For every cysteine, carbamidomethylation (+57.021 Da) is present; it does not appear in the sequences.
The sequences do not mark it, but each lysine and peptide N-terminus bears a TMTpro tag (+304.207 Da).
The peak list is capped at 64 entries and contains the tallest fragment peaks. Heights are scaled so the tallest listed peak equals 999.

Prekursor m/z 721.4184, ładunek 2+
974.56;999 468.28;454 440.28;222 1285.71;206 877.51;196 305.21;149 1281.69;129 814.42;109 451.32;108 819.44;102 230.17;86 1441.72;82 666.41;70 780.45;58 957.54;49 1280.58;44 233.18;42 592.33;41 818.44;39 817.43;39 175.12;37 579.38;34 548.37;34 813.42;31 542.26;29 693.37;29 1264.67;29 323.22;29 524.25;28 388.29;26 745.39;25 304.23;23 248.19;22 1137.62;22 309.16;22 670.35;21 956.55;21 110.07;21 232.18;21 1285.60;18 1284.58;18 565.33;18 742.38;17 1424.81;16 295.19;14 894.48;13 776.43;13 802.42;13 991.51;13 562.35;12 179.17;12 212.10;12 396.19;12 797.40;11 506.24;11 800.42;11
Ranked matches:
* YPPNSQK - almost certain
Monoisotopic mass: 1440.8222 Da | Explained intensity: 63% | Bonds covered: 6 of 6 | From protein: Aldehyde dehydrogenase (ALDH3A2, A0A9F3QRN0) | Taxon: Python bivittatus
Ion assignments: 974.56 = y_6 | 468.28 = b_1 | 440.28 = a_1 | 877.51 = y_5 | 305.21 = whole tag | 451.32 = y_1 | 666.41 = y_3 | 780.45 = y_4 | 957.54 = y_6-NH3 | 579.38 = y_2 | 524.25 = internal-PPNSQ | 309.16 = internal-PPN | 956.55 = y_6-H2O | 565.33 = b_2 | 776.43 = b_4 | 991.51 = b_6 | 562.35 = y_2-NH3 | 212.10 = internal-PN | 396.19 = internal-PPNS

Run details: Source species: Python bivittatus. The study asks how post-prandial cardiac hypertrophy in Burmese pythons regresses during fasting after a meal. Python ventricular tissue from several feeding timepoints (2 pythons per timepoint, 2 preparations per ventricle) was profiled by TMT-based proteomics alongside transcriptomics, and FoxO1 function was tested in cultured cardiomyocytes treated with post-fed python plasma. The sample: material: heart ventricle tissue; mixed: pooled feeding timepoints (TMT multiplex). Digest: trypsin. Instrument = Q Exactive HF-X. Fragments with a clear isotope pattern were recalculated as singly charged ions.